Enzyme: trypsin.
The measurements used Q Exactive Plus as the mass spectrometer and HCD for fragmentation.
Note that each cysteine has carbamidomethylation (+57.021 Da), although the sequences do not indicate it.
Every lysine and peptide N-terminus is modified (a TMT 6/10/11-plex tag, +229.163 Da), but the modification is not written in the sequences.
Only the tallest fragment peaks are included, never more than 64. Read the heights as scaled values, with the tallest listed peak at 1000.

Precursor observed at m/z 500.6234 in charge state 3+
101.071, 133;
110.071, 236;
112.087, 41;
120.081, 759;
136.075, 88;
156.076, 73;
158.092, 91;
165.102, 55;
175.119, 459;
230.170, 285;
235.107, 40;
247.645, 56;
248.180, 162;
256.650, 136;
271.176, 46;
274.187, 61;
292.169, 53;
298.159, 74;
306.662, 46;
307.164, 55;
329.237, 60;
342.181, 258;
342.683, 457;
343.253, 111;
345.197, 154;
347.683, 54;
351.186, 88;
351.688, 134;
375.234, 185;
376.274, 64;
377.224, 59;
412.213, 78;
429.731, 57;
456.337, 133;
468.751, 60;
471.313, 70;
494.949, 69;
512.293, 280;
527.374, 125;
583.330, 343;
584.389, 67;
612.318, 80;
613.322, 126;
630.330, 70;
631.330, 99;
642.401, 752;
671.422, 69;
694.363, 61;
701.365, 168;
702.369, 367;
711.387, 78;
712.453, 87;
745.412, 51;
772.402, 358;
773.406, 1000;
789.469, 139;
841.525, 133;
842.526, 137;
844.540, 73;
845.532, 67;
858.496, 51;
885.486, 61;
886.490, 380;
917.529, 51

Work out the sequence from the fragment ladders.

The 3+ precursor ion, m/z 500.6234, has neutral mass 1498.848 Da.

y ladder from the C-terminus, baseline water + proton = 19.018:
y1 175.119: +156.101 = R
y2 274.187: +99.068 = V
y3 375.234: +101.047 = T
y4 512.293: +137.059 = H
y5 583.330: +71.037 = A
y6 711.387: +128.057 = Q
Interval from the last y ion to the full peptide (MH+): 788.47 = an unresolved gap

b series | from N-terminus | start H+ (1.007):
b1 343.253: +342.246 = L/I with the terminal +229.16
b2 456.337: +113.084 = L/I
b3 527.374: +71.037 = A
b4 642.401: +115.027 = D
b5 789.469: +147.068 = F
b6 917.529: +128.060 = Q

This spectrum was matched to ILADFQAHTVR, which has a computed mass of 1498.846 Da. Note that the steps do not separate L from I.

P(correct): 99%
Identified fragments:
175.12: y1
274.19: y2
375.23: y3
512.29: y4
256.65: y4++
583.33: y5
292.17: y5++
711.39: y6
429.73: y7++
343.25: b1
456.34: b2
527.37: b3
642.40: b4
789.47: b5
917.53: b6
158.09: y1-NH3
247.65: y4-H2O++
694.36: y6-NH3
347.68: y6-NH3++
494.95: precursor-NH3+++
101.07: imm. Q
110.07: imm. H
112.09: imm. R-NH3
120.08: imm. F
230.17: tag ion